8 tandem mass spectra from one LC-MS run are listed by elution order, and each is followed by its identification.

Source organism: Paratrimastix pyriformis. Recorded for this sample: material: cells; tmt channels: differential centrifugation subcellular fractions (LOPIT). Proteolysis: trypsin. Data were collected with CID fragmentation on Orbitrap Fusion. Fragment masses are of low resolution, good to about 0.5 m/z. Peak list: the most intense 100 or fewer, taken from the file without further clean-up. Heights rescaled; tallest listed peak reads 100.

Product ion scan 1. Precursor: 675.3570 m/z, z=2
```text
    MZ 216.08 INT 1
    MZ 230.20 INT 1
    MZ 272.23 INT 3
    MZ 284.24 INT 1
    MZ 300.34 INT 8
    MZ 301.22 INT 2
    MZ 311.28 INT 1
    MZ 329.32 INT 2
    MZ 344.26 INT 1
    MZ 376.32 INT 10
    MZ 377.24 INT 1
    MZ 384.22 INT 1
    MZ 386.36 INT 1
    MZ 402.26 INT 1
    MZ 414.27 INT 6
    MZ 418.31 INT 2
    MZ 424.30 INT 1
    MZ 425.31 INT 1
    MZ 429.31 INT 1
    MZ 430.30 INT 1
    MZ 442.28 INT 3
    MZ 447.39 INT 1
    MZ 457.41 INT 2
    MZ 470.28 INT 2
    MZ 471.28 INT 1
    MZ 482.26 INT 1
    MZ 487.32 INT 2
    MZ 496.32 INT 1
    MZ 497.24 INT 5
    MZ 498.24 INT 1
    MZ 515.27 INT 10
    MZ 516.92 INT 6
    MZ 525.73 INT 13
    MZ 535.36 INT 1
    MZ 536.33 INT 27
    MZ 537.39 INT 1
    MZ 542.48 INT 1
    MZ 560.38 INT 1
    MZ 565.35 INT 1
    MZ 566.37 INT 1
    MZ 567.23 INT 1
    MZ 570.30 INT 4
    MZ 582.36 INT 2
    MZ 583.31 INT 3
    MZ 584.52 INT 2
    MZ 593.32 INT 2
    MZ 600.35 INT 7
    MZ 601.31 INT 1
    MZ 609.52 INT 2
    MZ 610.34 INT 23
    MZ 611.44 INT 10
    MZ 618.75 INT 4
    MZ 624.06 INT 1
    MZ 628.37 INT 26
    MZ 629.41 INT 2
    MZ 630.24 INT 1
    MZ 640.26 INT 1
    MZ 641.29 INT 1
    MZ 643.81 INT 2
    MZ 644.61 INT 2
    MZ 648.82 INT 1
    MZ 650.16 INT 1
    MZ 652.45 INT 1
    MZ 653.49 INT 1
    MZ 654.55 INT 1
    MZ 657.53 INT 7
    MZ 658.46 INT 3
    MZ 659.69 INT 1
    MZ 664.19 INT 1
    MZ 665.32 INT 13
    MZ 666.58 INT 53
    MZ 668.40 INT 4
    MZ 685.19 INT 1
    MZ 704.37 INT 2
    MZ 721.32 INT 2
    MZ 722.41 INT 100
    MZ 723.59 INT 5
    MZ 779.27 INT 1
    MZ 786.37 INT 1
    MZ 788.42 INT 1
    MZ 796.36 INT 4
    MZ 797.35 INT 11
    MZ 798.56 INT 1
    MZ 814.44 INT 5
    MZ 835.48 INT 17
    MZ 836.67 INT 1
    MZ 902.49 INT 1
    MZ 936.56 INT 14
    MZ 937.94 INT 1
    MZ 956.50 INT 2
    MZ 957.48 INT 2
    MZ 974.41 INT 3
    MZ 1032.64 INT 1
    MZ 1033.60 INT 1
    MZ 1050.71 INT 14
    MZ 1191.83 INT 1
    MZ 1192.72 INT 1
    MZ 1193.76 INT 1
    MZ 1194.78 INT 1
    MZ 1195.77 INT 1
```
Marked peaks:
* 376.32 = y1 +K(tmt)
* 536.33 = y2 +C(cam)
* 665.32 = y3 +E
* 722.41 = y4 +G
* 835.48 = y5 +L
* 936.56 = y6 +T
* 1050.71 = y7 +N
* 525.73 = y7^2
* 618.75 = y8^2 +W
* 300.34 = b2 +LW
* 414.27 = b3 +N
* 515.27 = b4 +T
* 628.37 = b5 +L
* 814.44 = b7 +GE
* 974.41 = b8 +C(cam)
* 516.92 = y7-H2O^2
* 497.24 = b4-H2O
* 610.34 = b5-H2O
* 668.40 = b6-NH3
* 796.36 = b7-H2O
* 797.35 = b7-NH3
* 956.50 = b8-H2O
* 957.48 = b8-NH3
* 272.23 = a2
* 600.35 = a5
* 666.58 = parent-H2O^2
* 377.24 = y1 iso1
* 537.39 = y2 iso1
* 611.44 = b5-H2O iso1
* 629.41 = b5 iso1
* 723.59 = y4 iso1
* 836.67 = y5 iso1
Proposed sequence: LWNTLGEC(cam)K(tmt), 99%

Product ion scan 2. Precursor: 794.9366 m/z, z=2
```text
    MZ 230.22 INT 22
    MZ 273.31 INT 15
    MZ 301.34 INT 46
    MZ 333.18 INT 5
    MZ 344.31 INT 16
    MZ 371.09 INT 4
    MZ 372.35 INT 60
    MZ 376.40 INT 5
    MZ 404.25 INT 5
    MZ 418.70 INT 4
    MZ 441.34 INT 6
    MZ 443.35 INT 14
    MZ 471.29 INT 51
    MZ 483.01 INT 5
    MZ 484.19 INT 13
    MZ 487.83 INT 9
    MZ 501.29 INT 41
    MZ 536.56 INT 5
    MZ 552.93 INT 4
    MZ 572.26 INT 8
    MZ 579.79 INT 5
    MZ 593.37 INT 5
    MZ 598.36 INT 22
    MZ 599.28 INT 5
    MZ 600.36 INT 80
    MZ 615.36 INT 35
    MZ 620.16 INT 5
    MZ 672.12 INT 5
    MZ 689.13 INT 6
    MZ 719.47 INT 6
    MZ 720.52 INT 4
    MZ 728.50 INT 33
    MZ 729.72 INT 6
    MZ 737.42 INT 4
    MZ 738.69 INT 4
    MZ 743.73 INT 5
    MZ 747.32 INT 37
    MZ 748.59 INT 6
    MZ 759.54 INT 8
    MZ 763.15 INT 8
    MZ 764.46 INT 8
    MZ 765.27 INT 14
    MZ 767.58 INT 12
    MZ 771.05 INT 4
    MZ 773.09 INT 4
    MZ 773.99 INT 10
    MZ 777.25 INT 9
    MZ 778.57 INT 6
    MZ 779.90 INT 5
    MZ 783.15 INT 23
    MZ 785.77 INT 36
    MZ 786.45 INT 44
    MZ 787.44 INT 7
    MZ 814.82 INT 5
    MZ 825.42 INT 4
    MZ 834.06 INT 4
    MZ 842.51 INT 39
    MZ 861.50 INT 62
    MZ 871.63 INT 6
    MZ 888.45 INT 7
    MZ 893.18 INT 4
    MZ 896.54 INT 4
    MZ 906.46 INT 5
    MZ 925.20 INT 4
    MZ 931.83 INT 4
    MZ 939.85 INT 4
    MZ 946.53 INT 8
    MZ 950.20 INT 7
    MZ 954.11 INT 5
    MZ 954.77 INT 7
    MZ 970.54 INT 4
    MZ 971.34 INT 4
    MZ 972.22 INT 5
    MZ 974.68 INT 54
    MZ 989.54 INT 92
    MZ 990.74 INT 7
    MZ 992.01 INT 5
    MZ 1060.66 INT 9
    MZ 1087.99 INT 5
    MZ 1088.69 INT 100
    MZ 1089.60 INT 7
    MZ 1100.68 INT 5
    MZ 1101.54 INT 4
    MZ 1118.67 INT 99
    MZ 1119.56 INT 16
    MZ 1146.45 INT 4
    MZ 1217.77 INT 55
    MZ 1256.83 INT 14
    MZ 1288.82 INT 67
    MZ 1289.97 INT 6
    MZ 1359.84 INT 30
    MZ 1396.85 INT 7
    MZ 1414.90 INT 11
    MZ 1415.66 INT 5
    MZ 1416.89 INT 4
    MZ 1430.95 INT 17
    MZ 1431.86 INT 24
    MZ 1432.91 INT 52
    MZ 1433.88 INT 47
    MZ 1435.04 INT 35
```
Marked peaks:
* 333.18 = y3 +SAR
* 404.25 = y4 +A
* 501.29 = y5 +P
* 615.36 = y6 +N
* 728.50 = y7 +I
* 842.51 = y8 +N
* 989.54 = y9 +F
* 1118.67 = y10 +Q(deam)
* 1217.77 = y11 +V
* 1288.82 = y12 +A
* 301.34 = b1 +(tmt)-A
* 372.35 = b2 +A
* 471.29 = b3 +V
* 600.36 = b4 +Q(deam)
* 747.32 = b5 +F
* 861.50 = b6 +N
* 974.68 = b7 +I
* 1088.69 = b8 +N
* 1256.83 = b10 +PA
* 1414.90 = b12 +SA
* 484.19 = y5-NH3
* 598.36 = y6-NH3
* 825.42 = y8-NH3
* 1100.68 = y10-H2O
* 1396.85 = b12-H2O
* 273.31 = a1
* 344.31 = a2
* 443.35 = a3
* 719.47 = a5
* 946.53 = a7
* 1060.66 = a8
* 785.77 = parent-H2O^2
* 599.28 = y6-NH3 iso1
* 990.74 = y9 iso1
* 1089.60 = b8 iso1
* 1119.56 = y10 iso1
* 1289.97 = y12 iso1
Proposed sequence: (tmt)-AAVQ(deam)FNINPASAR, 99%

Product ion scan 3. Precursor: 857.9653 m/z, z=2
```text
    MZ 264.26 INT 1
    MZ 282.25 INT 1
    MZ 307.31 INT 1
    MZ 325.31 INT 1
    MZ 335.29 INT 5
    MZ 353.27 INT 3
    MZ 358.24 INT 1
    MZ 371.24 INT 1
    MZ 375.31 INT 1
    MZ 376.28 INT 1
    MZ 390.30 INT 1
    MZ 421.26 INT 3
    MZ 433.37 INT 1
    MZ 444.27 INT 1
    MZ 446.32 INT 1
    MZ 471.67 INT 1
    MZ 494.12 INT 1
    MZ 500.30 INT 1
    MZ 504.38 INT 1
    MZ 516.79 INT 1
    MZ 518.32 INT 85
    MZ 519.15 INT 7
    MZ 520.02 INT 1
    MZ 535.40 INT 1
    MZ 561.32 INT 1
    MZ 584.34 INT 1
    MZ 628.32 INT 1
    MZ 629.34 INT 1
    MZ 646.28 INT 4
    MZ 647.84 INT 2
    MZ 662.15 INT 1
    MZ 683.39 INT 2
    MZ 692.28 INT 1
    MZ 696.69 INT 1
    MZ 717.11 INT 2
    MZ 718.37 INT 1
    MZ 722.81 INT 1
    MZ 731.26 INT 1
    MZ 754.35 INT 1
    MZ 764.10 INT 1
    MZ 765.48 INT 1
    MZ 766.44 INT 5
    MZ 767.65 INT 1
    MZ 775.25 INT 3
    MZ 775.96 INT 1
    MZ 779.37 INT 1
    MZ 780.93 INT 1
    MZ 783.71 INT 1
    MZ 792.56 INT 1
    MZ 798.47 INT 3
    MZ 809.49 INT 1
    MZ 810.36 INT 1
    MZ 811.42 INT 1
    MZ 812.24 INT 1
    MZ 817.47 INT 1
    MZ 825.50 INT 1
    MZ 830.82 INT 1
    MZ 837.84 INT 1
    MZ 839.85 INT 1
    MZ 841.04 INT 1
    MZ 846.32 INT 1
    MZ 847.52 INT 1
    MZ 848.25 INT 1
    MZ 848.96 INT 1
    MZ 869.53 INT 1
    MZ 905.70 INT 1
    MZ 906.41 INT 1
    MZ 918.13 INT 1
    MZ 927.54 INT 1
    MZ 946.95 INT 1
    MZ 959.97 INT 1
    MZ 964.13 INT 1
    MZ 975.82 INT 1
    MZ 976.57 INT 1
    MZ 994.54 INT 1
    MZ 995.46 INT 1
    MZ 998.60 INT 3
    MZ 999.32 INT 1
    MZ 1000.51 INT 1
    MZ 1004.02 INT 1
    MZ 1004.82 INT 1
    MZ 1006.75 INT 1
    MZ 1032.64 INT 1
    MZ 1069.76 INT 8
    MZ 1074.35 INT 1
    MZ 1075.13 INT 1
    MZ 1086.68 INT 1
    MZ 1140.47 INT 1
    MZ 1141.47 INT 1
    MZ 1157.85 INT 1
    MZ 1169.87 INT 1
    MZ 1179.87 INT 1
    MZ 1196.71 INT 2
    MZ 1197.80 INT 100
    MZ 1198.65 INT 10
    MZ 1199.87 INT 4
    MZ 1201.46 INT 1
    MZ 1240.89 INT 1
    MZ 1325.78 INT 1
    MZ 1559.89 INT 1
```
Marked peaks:
* 421.26 = y4
* 518.32 = y5 +P
* 646.28 = y6 +Q
* 717.11 = y7 +A
* 683.39 = b4
* 798.47 = b5 +D
* 998.60 = b7 +AE
* 1069.76 = b8 +A
* 1197.80 = b9 +Q
* 519.15 = y5 iso1
* 1198.65 = b9 iso1
Proposed sequence: (tmt)-QILVDAEAQPPSAF, 99%

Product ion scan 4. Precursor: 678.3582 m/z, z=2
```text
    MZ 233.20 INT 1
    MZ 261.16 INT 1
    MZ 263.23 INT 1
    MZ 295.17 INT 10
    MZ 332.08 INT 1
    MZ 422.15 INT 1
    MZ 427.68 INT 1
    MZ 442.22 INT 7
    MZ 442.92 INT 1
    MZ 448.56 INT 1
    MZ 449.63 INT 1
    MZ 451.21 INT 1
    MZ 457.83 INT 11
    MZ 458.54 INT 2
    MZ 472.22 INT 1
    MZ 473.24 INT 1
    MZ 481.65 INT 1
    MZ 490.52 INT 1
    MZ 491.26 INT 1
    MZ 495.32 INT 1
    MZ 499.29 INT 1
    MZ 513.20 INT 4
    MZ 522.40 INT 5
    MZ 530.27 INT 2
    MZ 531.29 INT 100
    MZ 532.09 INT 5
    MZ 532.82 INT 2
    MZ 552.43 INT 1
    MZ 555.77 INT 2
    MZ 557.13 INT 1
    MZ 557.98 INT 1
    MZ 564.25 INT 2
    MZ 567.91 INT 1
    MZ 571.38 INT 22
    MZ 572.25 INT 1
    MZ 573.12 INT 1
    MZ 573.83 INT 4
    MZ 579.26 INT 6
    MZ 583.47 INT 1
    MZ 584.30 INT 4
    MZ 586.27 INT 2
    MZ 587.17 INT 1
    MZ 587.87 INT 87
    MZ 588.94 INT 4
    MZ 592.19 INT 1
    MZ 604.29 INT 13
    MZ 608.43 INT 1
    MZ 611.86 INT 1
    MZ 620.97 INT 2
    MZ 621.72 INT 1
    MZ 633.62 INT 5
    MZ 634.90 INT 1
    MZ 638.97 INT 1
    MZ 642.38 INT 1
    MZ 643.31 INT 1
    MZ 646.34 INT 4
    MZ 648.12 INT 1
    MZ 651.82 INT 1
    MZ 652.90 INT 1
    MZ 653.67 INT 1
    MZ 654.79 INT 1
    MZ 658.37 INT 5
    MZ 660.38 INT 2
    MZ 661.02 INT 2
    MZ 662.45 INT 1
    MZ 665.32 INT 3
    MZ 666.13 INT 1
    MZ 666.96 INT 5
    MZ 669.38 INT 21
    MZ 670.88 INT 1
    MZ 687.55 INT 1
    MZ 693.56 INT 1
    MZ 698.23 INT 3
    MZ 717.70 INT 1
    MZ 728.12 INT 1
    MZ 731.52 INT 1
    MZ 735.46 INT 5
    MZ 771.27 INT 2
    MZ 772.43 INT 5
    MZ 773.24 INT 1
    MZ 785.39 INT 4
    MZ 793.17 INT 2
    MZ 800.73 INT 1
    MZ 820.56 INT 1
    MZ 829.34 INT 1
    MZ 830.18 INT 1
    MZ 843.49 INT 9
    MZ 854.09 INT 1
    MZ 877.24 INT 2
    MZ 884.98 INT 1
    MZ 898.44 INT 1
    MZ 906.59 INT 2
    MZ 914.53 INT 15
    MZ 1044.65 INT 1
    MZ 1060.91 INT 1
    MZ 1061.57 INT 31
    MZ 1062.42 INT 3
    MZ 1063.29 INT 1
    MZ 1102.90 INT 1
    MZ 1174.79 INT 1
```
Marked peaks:
* 295.17 = y2 +LY
* 442.22 = y3 +M(ox)
* 513.20 = y4 +A
* 584.30 = y5 +A
* 698.23 = y6 +N
* 785.39 = y7 +S
* 571.38 = b3 +(tmt)-DIL
* 658.37 = b4 +S
* 772.43 = b5 +N
* 843.49 = b6 +A
* 914.53 = b7 +A
* 1061.57 = b8 +M(ox)
* 669.38 = parent-H2O^2
* 572.25 = b3 iso1
* 773.24 = b5 iso1
* 1062.42 = b8 iso1
Proposed sequence: (tmt)-DILSNAAM(ox)LY, 99%

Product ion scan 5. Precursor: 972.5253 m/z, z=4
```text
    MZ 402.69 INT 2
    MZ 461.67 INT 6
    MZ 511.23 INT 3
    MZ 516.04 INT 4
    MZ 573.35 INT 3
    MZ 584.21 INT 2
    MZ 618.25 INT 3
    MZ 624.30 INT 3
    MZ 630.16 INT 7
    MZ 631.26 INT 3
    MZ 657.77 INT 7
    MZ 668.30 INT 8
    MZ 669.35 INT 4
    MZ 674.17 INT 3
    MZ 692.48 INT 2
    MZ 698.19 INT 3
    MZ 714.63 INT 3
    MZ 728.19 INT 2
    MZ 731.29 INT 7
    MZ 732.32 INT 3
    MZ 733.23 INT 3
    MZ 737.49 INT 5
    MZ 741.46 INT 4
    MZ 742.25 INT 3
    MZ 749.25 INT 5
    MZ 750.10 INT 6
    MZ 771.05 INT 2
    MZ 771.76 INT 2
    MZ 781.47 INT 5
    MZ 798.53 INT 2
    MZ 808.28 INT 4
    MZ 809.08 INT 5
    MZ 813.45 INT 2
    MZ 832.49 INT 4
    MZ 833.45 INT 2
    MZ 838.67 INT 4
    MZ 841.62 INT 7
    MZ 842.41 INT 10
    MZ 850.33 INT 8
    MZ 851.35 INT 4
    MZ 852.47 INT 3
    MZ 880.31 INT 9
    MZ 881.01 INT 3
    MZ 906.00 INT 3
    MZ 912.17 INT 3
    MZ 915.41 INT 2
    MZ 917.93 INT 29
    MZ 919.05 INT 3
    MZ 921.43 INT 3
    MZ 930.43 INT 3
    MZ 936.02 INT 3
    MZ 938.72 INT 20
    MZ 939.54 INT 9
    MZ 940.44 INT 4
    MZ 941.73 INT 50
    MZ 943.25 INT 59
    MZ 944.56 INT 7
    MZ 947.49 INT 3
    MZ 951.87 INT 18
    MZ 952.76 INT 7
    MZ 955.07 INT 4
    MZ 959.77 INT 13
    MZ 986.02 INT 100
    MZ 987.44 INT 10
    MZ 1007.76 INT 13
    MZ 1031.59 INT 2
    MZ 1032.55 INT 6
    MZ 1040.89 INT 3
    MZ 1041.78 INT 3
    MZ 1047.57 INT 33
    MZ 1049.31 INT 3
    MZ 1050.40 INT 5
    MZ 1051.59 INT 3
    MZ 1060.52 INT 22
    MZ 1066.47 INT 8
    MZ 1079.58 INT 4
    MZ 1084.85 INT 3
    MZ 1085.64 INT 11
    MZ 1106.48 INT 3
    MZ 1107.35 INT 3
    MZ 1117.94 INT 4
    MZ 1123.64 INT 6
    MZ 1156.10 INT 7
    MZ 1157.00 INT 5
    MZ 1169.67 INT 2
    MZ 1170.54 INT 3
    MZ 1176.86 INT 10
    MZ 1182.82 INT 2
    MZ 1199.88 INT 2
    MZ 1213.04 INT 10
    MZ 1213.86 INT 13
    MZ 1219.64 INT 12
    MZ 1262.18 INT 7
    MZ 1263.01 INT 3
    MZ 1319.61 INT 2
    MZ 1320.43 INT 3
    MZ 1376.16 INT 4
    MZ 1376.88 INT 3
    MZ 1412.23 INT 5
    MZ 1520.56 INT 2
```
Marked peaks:
* 749.25 = y7
* 850.33 = y8 +T
* 1066.47 = y10 +SE
* 511.23 = b3 +(tmt)-API
* 624.30 = b4 +L
* 737.49 = b5 +I
* 838.67 = b6 +T
* 986.02 = b14^2
* 731.29 = y7-H2O
* 851.35 = y8 iso1
Proposed sequence: (tmt)-APILITTPMVQSMK(tmt)PGSVIVDLASETGGNC(cam)QLT, 90%

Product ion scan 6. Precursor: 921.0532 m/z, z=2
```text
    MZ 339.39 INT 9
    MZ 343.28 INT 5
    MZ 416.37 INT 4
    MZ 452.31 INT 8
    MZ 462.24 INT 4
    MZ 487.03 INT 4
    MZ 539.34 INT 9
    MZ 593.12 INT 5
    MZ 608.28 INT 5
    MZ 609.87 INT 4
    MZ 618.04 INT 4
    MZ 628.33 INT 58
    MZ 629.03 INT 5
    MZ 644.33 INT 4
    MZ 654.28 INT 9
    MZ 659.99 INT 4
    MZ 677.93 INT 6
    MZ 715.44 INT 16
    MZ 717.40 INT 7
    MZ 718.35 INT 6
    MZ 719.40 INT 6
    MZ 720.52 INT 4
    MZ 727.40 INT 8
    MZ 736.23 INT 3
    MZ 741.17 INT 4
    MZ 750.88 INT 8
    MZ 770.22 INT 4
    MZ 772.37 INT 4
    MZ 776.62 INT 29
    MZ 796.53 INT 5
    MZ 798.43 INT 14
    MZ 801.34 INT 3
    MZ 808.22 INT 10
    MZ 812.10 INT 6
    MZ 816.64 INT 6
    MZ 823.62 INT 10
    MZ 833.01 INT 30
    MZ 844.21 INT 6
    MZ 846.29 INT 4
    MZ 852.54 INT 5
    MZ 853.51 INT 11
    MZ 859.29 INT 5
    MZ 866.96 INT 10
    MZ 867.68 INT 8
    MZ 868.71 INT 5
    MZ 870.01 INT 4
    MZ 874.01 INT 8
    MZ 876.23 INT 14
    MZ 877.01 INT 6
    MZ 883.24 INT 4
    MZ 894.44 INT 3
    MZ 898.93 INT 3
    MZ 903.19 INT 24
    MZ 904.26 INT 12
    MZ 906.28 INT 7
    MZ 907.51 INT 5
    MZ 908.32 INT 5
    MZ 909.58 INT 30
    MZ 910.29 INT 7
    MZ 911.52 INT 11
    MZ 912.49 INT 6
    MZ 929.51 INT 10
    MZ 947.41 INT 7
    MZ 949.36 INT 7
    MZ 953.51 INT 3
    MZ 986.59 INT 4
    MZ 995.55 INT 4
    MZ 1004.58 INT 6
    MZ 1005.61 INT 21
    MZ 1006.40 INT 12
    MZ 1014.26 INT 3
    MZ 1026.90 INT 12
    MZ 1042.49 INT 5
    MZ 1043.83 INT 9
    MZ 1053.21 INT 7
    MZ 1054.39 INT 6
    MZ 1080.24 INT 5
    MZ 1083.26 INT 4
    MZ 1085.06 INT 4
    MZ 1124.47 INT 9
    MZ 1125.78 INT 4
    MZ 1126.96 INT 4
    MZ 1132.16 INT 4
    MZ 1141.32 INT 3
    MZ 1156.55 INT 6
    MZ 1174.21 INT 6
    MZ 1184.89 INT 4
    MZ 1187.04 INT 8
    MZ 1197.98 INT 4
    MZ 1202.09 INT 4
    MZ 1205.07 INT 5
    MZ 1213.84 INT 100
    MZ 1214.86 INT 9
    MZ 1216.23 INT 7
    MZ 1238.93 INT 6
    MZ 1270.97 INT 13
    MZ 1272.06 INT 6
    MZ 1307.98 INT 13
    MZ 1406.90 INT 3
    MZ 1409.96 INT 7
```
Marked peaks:
* 628.33 = y7
* 644.33 = b4
* 715.44 = b5 +A
* 929.51 = b7 +TL
* 1213.84 = b10 +NGI
* 1409.96 = b12 +PV
* 894.44 = y10-H2O
* 911.52 = b7-H2O
* 416.37 = a2
* 798.43 = y9 or b6-H2O
* 1214.86 = b10 iso1
Proposed sequence: (tmt)-TLSLATLNGIPVAALSA, 99%

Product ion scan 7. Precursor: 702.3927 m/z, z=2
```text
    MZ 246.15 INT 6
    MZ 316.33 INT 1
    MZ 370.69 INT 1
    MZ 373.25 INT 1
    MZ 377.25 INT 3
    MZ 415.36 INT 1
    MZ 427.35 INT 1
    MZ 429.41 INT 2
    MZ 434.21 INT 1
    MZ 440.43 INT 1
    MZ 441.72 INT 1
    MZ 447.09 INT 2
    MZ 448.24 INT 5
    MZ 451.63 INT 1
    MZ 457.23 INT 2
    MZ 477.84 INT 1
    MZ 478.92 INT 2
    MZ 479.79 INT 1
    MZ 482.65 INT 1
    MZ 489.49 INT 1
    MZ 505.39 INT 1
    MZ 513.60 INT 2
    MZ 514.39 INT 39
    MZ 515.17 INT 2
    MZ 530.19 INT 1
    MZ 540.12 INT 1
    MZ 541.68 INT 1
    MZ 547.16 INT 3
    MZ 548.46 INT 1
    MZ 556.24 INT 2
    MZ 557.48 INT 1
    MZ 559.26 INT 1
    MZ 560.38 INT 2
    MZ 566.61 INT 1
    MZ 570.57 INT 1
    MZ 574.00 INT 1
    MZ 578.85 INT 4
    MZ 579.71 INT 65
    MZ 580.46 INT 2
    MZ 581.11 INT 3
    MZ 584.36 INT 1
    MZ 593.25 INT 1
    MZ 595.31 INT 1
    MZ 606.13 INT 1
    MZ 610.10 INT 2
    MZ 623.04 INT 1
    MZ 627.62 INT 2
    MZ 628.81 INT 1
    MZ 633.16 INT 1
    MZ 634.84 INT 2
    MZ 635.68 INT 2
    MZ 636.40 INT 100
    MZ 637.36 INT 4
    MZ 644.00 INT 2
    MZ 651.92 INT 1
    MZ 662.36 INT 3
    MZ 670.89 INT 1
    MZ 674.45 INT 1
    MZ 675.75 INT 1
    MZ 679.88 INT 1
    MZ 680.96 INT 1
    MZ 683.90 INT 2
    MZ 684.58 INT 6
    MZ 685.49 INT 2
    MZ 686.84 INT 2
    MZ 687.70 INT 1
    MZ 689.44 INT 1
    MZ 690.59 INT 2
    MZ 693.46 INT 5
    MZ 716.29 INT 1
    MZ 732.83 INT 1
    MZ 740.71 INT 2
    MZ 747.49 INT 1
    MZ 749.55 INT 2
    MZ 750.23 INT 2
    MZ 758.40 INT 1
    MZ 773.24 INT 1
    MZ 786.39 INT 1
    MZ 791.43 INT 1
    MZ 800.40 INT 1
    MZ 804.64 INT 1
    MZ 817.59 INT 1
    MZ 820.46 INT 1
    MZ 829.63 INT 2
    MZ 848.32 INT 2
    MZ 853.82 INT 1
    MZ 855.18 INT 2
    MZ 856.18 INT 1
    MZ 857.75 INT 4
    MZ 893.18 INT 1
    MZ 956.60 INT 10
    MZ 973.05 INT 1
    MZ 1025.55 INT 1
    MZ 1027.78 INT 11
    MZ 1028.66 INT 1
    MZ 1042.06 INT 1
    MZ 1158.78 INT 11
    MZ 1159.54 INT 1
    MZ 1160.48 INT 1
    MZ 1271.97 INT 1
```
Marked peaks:
* 246.15 = y2 +LN
* 377.25 = y3 +M
* 448.24 = y4 +A
* 547.16 = y5 +V
* 857.75 = b6
* 956.60 = b7 +V
* 1027.78 = b8 +A
* 1158.78 = b9 +M
* 693.46 = parent-H2O^2
* 1028.66 = b8 iso1
Proposed sequence: (tmt)-NLVSDVVAMLN, 90%

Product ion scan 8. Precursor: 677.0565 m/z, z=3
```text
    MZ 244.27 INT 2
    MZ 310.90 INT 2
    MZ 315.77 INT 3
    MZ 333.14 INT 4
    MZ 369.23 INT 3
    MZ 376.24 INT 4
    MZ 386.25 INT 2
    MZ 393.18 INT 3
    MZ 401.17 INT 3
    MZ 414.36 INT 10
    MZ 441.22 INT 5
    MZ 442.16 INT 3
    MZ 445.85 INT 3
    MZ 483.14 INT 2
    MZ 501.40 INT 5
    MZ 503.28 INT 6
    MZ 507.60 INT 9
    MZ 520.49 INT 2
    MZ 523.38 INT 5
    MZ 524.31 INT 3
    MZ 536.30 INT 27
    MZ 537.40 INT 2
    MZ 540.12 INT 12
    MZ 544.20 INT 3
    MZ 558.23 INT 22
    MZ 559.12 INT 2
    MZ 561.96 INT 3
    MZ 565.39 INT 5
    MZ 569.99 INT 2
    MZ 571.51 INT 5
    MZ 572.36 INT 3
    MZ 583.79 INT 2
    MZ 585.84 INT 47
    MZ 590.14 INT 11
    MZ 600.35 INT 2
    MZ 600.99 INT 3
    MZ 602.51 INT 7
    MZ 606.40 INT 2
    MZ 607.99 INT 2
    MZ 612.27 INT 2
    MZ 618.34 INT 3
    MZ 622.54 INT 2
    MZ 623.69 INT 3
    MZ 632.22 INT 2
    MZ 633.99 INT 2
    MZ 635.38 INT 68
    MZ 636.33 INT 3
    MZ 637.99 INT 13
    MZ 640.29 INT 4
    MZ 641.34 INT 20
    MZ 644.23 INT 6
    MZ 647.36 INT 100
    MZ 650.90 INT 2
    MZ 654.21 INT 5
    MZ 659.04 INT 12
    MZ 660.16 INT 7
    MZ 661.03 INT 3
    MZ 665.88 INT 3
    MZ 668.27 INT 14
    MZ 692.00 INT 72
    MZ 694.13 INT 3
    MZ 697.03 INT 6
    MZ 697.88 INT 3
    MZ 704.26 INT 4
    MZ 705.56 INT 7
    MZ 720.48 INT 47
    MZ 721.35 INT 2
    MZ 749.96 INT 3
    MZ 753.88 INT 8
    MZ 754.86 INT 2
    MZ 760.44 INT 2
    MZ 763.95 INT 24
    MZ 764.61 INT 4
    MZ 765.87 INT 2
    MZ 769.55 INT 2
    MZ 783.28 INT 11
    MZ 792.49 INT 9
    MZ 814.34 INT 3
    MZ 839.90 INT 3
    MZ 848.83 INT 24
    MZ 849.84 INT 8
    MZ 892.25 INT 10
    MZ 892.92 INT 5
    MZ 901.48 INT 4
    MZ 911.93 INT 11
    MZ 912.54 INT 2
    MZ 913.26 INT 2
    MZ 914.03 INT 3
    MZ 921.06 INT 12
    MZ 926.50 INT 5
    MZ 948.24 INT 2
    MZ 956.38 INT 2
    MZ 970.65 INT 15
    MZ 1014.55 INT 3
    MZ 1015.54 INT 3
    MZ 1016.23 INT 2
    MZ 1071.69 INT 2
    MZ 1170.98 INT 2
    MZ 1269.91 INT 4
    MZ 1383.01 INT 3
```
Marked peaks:
* 333.14 = y4
* 503.28 = y6 +GL
* 590.14 = y7 +S
* 647.36 = y8 +G
* 760.44 = y9 +L
* 393.18 = b1 +(tmt)-Y
* 901.48 = b7
* 1014.55 = b8 +L
* 1071.69 = b9 +G
* 536.30 = b9^2
* 585.84 = b10^2 +V
* 635.38 = b11^2 +V
* 692.00 = b12^2 +L
* 720.48 = b13^2 +G
* 763.95 = b14^2 +S
* 792.49 = b15^2 +G
* 848.83 = b16^2 +L
* 921.06 = b18^2 +SG
* 970.65 = b19^2 +V
* 911.93 = b18-H2O^2
Proposed sequence: (tmt)-YSGPAPVLGVVLGSGLSGVA, 90%